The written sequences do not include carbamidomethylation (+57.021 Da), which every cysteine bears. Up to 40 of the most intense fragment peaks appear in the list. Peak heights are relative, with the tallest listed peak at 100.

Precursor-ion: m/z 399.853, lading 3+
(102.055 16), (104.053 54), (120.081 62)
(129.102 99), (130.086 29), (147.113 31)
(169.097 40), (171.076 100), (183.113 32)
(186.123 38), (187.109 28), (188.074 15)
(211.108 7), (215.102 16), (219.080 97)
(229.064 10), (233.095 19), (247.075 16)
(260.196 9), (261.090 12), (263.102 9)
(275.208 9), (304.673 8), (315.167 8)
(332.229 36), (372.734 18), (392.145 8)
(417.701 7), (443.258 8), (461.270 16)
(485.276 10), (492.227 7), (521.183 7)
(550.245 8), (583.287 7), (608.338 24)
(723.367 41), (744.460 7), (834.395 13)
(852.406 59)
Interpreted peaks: 102.06 (imm. E); 104.05 (imm. M); 120.08 (imm. F); 129.10 (y(1)-18); 130.09 (y(1)-17); 147.11 (y(1)); 186.12 (int GK); 187.11 (a(2)); 215.10 (b(2)); 219.08 (int DM-28); 233.10 (int ME-28); 247.08 (int DM); 261.09 (int ME); 263.10 (int DF); 275.21 (y(2)); 304.67 (y(5)^2); 315.17 (int EGK); 332.23 (y(3)); 392.15 (int EDF); 417.70 (y(7)-18^2); 443.26 (y(4)-18); 461.27 (y(4)); 492.23 (y(8)^2); 521.18 (int EDFE); 608.34 (y(5)); 723.37 (y(6)); 834.40 (y(7)-18); 852.41 (y(7))
Peptide call: VDMEDFEGKK (near certain, 99%)
Explained intensity: 75%
Measured neutral mass: 1196.537 Da
Order not fixed by the main ion series: V1-D2

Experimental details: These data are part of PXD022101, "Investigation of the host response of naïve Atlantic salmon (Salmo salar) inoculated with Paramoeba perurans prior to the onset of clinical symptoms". Species sampled: Salmo salar. Sample details: material: blood serum. enzyme=trypsin. MS/MS on Q Exactive, fragmentation by HCD.